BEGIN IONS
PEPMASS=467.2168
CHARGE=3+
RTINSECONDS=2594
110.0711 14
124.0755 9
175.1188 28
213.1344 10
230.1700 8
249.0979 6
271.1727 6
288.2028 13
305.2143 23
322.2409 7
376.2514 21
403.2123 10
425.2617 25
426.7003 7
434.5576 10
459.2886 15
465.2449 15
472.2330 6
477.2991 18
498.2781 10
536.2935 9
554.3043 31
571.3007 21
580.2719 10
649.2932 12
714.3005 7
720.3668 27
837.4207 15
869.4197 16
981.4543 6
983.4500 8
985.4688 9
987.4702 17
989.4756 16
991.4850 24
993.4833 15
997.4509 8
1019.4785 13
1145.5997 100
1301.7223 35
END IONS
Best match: [TMTpro]-C[Carbamidomethyl]DS[Phospho]VEHLR (confidence 99%)
Calculated mass: 1398.6288 Da
Matched intensity: 34%
Cleavages seen: 6 of 7
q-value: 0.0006
Precursor neutral mass: 1398.629 Da
Stretches of unproven order: S3-V4
Peak annotations: 110.0711 [immonium H]; 175.1188 [y1]; 213.1344 [y3++]; 271.1727 [y2-NH3]; 288.2028 [y2]; 305.2143 [cleaved tag]; 425.2617 [y3]; 434.5576 [precursor-H3PO4+++]; 465.2449 [b1]; 536.2935 [y4-H2O]; 554.3043 [y4]; 580.2719 [b2]; 649.2932 [b3-H3PO4]; 837.4207 [y7-H3PO4]

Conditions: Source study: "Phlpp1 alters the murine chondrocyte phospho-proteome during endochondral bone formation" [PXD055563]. The sample analysed here came from Mus musculus. Recorded for this sample: material: chondrocytes; extract: phosphopeptide enriched (Fe-NTA); fraction: 04. Cleaved with trypsin. Which instrument? Orbitrap Fusion Lumos.